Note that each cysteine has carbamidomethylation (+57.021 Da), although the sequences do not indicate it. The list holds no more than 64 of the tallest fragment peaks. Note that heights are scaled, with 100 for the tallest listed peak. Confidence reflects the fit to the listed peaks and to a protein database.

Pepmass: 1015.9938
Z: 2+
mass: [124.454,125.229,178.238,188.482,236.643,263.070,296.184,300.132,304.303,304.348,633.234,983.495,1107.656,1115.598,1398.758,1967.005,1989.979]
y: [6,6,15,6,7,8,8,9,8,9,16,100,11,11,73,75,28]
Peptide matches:
1. DM[Oxidation]QGNAPSVQQLEQTLQK [0.60]
Annotation: 263.070 -> b2, 300.132 -> int. QGN, 633.234 -> b6, 1115.598 -> y9, 1398.758 -> y12

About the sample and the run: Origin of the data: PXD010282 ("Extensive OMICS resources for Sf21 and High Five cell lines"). Species in the dataset: Spodoptera frugiperda and Trichoplusia ni. Conditions of this sample: strain: High Five; material: cells; extract: tryptic peptides, high pH reversed-phase prefractionated; method: MaxQuant Andromeda peak list, HCD FTMS. Protease used: trypsin. Charge deconvolution was applied to those fragments whose charge was readable.